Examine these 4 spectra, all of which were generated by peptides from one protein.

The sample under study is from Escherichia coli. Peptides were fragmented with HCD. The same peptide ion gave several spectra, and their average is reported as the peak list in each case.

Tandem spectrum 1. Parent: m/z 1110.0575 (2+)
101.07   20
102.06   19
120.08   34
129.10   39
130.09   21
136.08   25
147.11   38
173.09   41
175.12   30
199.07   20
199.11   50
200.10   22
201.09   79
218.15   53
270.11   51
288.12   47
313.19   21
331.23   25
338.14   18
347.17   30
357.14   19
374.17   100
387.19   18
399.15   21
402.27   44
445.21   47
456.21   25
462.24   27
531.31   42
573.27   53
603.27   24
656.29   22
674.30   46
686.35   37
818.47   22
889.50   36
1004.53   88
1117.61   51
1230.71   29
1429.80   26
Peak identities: y(1) +K at 147.11, y(2) +A at 218.15, y(3) +I at 331.23, y(4) +A at 402.27, y(5) +E at 531.31, y(8) +TSV at 818.47, y(9) +A at 889.50, y(10) +N(deam) at 1004.53, y(11) +I at 1117.61, y(12) +L at 1230.71, y(14) +AQ at 1429.80, b(2) +AE at 201.09, b(3) +S at 288.12, y(1)-H2O at 129.10, y(1)-NH3 at 130.09, b(3)-H2O at 270.11, b(4)-H2O at 399.15, a(2) at 173.09, AQ internal at 200.10, AQL internal at 313.19, FAQ internal at 347.17, PEF internal at 374.17, SVEA internal at 387.19, PEFA internal at 445.21, PEFAQ internal at 573.27, PEFAQL internal at 686.35, imm. Q at 101.07, imm. E at 102.06, imm. F at 120.08
Proposed peptide: AESEPEFAQLIN(deam)ATSVEAIAK
Probability correct: 99%

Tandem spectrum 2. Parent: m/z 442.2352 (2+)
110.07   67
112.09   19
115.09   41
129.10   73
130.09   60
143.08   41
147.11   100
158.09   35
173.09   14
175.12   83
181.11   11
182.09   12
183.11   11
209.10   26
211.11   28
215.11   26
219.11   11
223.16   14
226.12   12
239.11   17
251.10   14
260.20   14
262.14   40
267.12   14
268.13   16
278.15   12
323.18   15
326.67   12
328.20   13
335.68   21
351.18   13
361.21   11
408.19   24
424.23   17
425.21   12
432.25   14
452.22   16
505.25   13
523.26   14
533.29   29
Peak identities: y(1) +K at 147.11, y(2) +D at 262.14, y(3) +V at 361.21, y(4) +A at 432.25, y(5) +T at 533.29, y(6) 2+ +H at 335.68, b(2) +AA at 143.08, b(4) +AH at 351.18, b(5) +T at 452.22, b(6) +A at 523.26, y(1)-H2O at 129.10, y(1)-NH3 at 130.09, y(6)-H2O 2+ at 326.67, b(6)-H2O at 505.25, a(2) at 115.09, a(4) at 323.18, a(5) at 424.23, TA internal at 173.09, AH-CO internal at 181.11, AH internal at 209.10, HT internal at 239.11, imm. H at 110.07
Proposed peptide: AAAHTAVDK
Probability correct: 99%

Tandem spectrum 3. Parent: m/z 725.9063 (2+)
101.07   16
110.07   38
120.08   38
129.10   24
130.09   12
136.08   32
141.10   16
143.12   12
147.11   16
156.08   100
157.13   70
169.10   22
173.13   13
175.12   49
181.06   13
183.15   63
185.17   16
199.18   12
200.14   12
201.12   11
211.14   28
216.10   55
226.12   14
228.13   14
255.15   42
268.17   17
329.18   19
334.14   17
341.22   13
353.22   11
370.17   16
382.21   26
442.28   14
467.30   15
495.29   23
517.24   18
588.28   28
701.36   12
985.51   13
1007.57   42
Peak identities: y(1) +H at 156.08, y(2) +V at 255.15, y(3) +D at 370.17, y(4) +F at 517.24, y(5) +A at 588.28, y(6) +I at 701.36, y(9) +GNL at 985.51, b(4) at 353.22, a(2) at 157.13, PLG internal at 268.17, AFD internal at 334.14, NLI internal at 341.22, PLGN internal at 382.21, PLGNL internal at 495.29, imm. H at 110.07, imm. F at 120.08
Proposed peptide: ALAPLGNLIAFDVH
Probability correct: 99%

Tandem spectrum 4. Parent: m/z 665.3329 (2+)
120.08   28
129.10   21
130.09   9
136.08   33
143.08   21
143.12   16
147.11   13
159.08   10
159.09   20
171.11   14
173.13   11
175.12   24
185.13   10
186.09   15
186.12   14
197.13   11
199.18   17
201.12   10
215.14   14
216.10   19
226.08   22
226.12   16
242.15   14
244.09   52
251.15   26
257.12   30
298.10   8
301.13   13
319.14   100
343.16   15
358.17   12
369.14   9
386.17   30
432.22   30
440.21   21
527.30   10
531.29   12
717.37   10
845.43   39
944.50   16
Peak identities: y(2) +HY at 319.14, y(3) +I at 432.22, y(4) +V at 531.29, y(5) +W at 717.37, y(7) +GA at 845.43, y(8) +V at 944.50, b(2) +AA at 143.08, b(3) +N at 257.12, b(4) +E at 386.17, y(2)-H2O at 301.13, b(4)-NH3 at 369.14, a(4) at 358.17, AN internal at 186.09, NE-CO internal at 216.10, NE-H2O internal at 226.08, NE internal at 244.09, IH internal at 251.15, NEV internal at 343.16, imm. Y at 136.08, imm. W at 159.09
Proposed peptide: AANEVGAWVIHY
Probability correct: 99%

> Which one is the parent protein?
dTDP-4-dehydrorhamnose reductase (rfbD, P37760).

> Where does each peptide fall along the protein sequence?
ALAPLGNLIAFDVH (19-32), AAAHTAVDK (61-69), AESEPEFAQLINATSVEAIAK (70-90), AANEVGAWVIHY (91-102).

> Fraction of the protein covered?
Coverage: 56 of 299 residues, 19%.